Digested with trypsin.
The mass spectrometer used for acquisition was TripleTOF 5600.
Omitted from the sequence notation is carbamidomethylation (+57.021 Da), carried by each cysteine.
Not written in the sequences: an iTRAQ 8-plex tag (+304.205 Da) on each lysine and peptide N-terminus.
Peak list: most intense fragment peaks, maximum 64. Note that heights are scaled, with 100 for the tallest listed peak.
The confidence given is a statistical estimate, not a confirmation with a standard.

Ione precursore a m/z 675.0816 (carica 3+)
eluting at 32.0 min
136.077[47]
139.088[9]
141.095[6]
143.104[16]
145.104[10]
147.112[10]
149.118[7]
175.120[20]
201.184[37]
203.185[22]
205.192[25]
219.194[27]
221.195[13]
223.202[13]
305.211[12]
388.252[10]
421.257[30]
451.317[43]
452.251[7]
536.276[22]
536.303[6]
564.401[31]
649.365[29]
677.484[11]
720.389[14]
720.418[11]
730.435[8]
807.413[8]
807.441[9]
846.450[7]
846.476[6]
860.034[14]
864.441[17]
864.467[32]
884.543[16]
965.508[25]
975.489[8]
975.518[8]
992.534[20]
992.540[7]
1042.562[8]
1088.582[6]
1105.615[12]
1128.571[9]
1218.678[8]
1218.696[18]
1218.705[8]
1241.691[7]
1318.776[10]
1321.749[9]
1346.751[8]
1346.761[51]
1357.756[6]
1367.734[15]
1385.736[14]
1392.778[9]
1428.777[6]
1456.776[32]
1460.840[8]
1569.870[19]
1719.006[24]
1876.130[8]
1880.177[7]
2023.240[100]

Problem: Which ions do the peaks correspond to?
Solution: whole tag (305.211), y1 (451.317), y2 (564.401), y3 (677.484), b5-NH3 (846.450), b6 (992.534), b7-NH3 (1088.582), b7 (1105.615), b8 (1218.696), b9 (1346.761), prec (2023.240)

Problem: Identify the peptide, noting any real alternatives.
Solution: TATREEILQILK, very high